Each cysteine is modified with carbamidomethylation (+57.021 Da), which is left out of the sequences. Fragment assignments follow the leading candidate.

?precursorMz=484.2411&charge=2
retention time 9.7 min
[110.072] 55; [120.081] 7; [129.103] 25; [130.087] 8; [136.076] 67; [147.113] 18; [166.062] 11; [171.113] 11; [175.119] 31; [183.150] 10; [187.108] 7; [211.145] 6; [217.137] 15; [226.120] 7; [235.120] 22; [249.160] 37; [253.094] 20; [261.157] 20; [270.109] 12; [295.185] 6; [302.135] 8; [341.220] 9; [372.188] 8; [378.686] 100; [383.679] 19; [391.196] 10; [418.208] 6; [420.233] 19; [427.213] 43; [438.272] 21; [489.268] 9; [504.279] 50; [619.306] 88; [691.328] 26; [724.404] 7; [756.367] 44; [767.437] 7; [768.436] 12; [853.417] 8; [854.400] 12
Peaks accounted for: y1+ +K at 147.113 | y2+ +N at 261.157 | y4+ +VE at 489.268 | y6+ +SD at 691.328 | y7+ +Y at 854.400 | y1-H2O+ at 129.103 | y1-NH3+ at 130.087 | y3-H2O+ at 372.188 | a2+ at 249.160 | internal-SDV at 302.135 | imm(Y) at 136.076
Peptide call: LYSDVENK
Match confidence: 0.90
Runners-up: n/a
Mods: none
Formula: C42H66N10O16
Theoretical neutral mass: 966.4658 Da
Precursor mass error: +1.9 ppm
Bonds covered: 5 of 7
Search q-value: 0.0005
Neutral mass: 966.468 Da
Order not fixed by the main ion series: S3-D4, V5-E6

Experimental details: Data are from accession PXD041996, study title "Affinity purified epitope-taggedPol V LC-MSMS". Organism: Arabidopsis thaliana. Conditions of this sample: strain: T87 cell line; material: cultured cells; genotype: stably expressing 3xFLAG-10xHis-NRPE1 and GFP; extract: anti-FLAG affinity purified Pol V complex; medium: JPL3 medium. The proteins were cleaved with trypsin. The instrument was Q Exactive, and the fragmentation method was HCD.